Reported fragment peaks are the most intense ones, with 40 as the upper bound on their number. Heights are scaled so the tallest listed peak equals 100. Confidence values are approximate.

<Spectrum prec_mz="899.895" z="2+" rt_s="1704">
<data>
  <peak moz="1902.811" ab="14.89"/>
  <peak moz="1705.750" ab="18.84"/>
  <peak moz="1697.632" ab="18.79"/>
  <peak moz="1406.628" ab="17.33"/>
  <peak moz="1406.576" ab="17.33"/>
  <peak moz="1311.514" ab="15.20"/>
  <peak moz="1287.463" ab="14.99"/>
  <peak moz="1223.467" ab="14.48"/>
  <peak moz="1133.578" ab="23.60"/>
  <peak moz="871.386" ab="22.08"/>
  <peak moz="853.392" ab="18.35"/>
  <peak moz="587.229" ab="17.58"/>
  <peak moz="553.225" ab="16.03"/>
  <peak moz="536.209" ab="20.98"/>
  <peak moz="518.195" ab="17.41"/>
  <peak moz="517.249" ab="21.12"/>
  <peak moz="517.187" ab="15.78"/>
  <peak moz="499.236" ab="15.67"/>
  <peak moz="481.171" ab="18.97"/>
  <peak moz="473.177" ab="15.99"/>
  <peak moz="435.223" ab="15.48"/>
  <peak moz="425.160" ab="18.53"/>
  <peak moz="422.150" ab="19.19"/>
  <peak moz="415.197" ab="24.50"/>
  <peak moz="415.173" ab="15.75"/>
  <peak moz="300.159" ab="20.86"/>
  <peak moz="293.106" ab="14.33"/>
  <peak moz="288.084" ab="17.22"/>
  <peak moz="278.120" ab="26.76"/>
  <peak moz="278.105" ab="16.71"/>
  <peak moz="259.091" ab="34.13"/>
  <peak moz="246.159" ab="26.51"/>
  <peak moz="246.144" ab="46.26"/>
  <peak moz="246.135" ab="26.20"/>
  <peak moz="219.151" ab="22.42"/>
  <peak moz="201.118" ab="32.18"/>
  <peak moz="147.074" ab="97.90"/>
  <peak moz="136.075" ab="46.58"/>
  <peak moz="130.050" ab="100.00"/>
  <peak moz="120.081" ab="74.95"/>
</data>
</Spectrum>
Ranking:
1) ADIDGDGQVNYEEFVQ: 90%
PTMs: none; Elemental formula: C77H111N19O31; Calculated mass: 1797.7693 Da; Explained intensity: 47%; Stretches of unproven order: A1-I3, D4-D6, G7-V9, N10-E13
Peak assignments: 120.081 is imm. F, 130.050 is y1-NH3, 136.075 is imm. Y, 147.074 is y1, 246.144 is y2, 259.091 is int(EE), 288.084 is int(DGD), 300.159 is b3, 587.229 is b6, 871.386 is b9, 1406.576 is b13

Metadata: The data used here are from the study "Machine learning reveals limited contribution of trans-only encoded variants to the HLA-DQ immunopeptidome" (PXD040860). Sample organism: Homo sapiens. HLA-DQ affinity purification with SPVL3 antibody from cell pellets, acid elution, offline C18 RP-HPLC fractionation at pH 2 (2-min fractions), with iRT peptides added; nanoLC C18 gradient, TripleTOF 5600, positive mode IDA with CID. Sample details: run type: fraction series; strain: IHW09031; material: HLA-homozygous B lymphoblastoid cells; medium: RPMI with 15% fetal bovine serum and sodium pyruvate; extract: HLA-DQ-bound peptides (SPVL3 antibody affinity eluate); fraction: RP-HPLC fraction 22. There was no protease digestion in this experiment. Acquisition was done on TripleTOF 5600.